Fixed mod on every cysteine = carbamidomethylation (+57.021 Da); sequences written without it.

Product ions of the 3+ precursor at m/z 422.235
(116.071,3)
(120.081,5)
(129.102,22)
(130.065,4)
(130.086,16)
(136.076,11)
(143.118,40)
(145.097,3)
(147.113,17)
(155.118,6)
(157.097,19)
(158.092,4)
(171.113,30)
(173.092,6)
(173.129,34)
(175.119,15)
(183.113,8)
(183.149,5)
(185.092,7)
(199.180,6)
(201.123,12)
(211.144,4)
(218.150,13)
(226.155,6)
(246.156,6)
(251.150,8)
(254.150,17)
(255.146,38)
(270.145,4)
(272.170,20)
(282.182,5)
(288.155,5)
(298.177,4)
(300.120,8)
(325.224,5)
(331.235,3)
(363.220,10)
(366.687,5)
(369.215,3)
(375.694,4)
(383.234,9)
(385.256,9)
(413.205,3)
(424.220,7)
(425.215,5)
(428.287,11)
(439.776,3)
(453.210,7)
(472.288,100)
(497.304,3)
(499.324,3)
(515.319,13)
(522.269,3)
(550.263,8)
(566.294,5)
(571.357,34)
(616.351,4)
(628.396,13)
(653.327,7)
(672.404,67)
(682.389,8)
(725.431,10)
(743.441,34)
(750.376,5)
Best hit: SPSDLHISPLAK
Probability correct: 0.99
Elemental formula: C56H93N15O18; Intensity explained: 22%; Bond coverage: 9 of 11; Measured neutral mass: 1263.683 Da
Ion assignments: y1 +K at 147.113 | y2 +A at 218.150 | y3 +L at 331.235 | y4 +P at 428.287 | y5 +S at 515.319 | y6 +I at 628.396 | y7 2+ +H at 383.234 | y8 2+ +L at 439.776 | b2 +SP at 185.092 | b7 at 750.376 | b7 2+ at 375.694 | y1-H2O at 129.102 | y1-NH3 at 130.086 | y2-NH3 at 201.123 | y5-H2O at 497.304 | b7-H2O 2+ at 366.687 | a2 at 157.097

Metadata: Origin (species): Homo sapiens. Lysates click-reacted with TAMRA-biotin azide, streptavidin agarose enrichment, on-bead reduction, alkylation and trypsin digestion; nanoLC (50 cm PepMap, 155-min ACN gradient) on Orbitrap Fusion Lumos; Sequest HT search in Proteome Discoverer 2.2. The sample: strain: OSU-CLL; material: cells; treatment: alkyne-tagged analog 19; time: 2 h; extract: click-chemistry biotin azide streptavidin pull-down, tryptic digest. Digestion protease: trypsin. MS/MS on Orbitrap Fusion Lumos, fragmentation by HCD.